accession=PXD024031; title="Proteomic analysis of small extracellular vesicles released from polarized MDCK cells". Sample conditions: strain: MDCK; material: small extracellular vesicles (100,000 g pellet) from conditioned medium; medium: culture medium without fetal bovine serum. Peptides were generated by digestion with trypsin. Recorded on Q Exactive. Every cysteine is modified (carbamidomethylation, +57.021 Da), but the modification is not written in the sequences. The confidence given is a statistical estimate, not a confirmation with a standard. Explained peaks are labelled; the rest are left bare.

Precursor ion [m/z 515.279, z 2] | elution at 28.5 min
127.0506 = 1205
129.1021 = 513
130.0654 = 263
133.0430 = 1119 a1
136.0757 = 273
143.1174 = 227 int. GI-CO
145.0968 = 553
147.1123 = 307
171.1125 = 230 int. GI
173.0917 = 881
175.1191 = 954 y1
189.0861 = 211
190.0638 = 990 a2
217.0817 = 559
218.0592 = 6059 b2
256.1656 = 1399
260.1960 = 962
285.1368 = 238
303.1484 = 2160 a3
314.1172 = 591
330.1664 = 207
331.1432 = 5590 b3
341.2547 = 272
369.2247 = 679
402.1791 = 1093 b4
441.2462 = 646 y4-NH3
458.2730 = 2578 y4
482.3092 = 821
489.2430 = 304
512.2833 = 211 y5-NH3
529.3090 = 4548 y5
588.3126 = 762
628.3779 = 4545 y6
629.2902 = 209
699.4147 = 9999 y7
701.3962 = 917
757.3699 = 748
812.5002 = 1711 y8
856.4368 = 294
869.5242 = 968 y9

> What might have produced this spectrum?
CGIAVAPVSR
Assignment confidence: secure

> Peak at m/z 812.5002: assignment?
What appears at m/z 812.5002 is y8, namely the last 8 residues (IAVAPVSR), charge 1+.